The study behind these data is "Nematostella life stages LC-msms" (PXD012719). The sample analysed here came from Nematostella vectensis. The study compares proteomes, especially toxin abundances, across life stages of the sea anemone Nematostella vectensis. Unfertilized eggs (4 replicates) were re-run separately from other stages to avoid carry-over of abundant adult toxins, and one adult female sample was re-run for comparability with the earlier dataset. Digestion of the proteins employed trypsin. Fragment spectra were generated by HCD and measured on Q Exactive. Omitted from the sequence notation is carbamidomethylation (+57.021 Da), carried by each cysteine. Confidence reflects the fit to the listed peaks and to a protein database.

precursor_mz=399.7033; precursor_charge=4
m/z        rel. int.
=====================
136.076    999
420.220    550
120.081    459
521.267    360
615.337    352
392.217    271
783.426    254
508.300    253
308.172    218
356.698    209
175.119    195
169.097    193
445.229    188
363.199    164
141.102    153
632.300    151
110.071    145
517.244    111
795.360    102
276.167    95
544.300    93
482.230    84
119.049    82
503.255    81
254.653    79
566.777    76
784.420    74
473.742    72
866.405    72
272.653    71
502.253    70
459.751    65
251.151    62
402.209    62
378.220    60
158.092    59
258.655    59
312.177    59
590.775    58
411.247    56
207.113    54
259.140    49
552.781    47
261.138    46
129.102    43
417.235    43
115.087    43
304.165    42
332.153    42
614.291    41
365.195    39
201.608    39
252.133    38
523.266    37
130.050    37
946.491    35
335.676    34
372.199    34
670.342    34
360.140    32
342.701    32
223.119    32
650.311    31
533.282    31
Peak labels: 175.119 y1 +R; 276.167 y2 +T; 363.199 y3 +S; 420.220 y4 +G; 521.267 y5 +T; 261.138 y5++; 650.311 y6 +E; 251.151 b2 +LH; 308.172 b3 +G; 445.229 b4 +H; 223.119 b4++; 544.300 b5 +V; 272.653 b5++; 615.337 b6 +A; 356.698 b7++ +P; 783.426 b8 +A; 392.217 b8++; 946.491 b9 +Y; 158.092 y1-NH3; 259.140 y2-NH3; 402.209 y4-H2O; 201.608 y4-H2O++; 503.255 y5-H2O; 252.133 y5-H2O++; 632.300 y6-H2O; 795.360 y7-H2O; 866.405 y8-H2O; 482.230 y9-H2O++; 417.235 a4; 141.102 internal AP-CO; 169.097 internal AP; 365.195 internal GHVA; 110.071 imm H; 136.076 imm Y
Match: LHGHVAPAYETGSTR [very strong]
Mods: none
Mass error: -0.7 ppm
Cleavages seen: 13 of 14
Taxon: Nematostella vectensis
Order not fixed by the main ion series: L1-H2